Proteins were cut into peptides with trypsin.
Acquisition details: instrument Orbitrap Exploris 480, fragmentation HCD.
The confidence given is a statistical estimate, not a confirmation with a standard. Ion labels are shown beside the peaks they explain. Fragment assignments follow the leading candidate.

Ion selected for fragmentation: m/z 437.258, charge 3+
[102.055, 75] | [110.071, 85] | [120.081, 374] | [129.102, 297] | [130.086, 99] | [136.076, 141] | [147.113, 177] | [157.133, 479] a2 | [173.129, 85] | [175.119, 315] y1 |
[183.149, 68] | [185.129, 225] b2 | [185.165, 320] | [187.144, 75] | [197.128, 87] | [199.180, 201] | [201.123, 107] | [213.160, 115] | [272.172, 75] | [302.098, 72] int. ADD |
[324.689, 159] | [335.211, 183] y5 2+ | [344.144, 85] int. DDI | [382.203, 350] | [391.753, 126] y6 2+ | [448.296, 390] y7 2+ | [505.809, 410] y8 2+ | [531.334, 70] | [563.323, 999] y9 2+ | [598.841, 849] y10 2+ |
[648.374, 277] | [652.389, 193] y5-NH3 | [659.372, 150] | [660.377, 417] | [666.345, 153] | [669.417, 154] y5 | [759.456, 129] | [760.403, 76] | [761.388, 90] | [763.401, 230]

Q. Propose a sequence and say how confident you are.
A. LADDILPQLRR
Confidence in the match: 99%

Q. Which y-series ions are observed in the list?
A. y1, y5, y6, y7, y8, y9 and y10.